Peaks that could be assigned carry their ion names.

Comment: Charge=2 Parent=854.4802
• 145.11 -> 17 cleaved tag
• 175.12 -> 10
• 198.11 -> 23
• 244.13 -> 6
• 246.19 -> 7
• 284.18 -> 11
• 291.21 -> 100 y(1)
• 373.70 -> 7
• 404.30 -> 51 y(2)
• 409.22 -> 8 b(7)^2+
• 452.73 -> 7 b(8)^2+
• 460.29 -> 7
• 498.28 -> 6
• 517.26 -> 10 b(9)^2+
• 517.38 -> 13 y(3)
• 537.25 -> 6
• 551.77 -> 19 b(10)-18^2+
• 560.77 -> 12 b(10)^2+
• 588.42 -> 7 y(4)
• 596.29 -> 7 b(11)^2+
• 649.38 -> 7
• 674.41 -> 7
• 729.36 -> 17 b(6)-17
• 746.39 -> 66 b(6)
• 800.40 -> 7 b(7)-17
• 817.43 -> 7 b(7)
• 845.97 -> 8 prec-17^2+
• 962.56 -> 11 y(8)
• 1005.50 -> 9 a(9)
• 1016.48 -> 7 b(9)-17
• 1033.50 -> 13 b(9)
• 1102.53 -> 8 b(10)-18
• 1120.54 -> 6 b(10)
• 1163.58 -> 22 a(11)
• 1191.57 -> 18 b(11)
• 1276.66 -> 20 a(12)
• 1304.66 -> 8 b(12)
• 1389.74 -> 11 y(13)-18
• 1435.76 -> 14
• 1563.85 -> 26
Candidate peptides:
  (+144.10)-RATTGDASESALLK(+144.10) | 99%
Mods: an iTRAQ 4-plex tag on the N-terminus and an iTRAQ 4-plex tag on K14 | Calculated mass: 1706.9406 Da | Error: +3.0 ppm | Bonds covered: 8 of 13 | Protein: Sodium/potassium-transporting ATPase subunit alpha-4 (Atp1a4, Q9WV27) | Protein's organism: Mus musculus | Order not fixed by the main ion series: R1-D6

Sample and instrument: This sample is of Mus musculus origin. Conditions of this sample: material: sperm; itraq mix: Cmtm4 knockout and wild type. The digestion used trypsin. Analysis was carried out on Q Exactive.